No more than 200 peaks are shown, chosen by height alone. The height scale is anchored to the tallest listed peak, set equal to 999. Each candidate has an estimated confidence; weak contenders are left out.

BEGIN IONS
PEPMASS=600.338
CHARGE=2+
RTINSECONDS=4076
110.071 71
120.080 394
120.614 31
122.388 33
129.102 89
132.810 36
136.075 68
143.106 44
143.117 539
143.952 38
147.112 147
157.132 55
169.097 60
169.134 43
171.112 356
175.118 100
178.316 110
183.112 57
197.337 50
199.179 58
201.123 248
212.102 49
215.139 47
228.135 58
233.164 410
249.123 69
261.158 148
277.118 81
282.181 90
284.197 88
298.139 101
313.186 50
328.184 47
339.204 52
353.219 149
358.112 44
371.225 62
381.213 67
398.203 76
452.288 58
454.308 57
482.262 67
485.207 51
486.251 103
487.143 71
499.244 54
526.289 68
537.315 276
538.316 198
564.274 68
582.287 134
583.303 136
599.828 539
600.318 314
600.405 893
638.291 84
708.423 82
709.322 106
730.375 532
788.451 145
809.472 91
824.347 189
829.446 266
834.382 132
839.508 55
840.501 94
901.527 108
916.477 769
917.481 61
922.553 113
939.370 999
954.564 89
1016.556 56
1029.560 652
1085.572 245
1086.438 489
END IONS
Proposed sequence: AVLSVFTTYAK (0.99)
Bond coverage: 8 of 10 | Neutral mass: 1198.661 Da | Order not shown by the fragments: A1-V2, Y9-A10
Assignments:
mz,ion
120.080,immonium F
129.102,y1-H2O+
136.075,immonium Y
143.117,a2+
147.112,y1+
171.112,b2+
201.123,y2-NH3+
249.123,internal FT
284.197,b3+
353.219,b4-H2O+
371.225,b4+
381.213,y3+
452.288,b5-H2O+
482.262,y4+
583.303,y5+
730.375,y6+
829.446,y7+
916.477,y8+
917.481,y8+ isotope
1029.560,y9+

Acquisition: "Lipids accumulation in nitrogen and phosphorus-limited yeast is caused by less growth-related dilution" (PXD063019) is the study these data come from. The study's record names Yarrowia lipolytica and Rhodotorula toruloides. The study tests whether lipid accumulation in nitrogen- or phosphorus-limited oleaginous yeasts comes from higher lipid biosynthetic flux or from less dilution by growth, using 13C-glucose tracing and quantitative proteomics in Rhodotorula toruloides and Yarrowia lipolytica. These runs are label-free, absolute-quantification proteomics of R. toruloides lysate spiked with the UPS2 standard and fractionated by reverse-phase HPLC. The sample: strain: IFO0880; material: cells; method: label-free data-dependent acquisition, Orbitrap Fusion Lumos. Protease for the digest: trypsin. The data were collected using HCD fragmentation.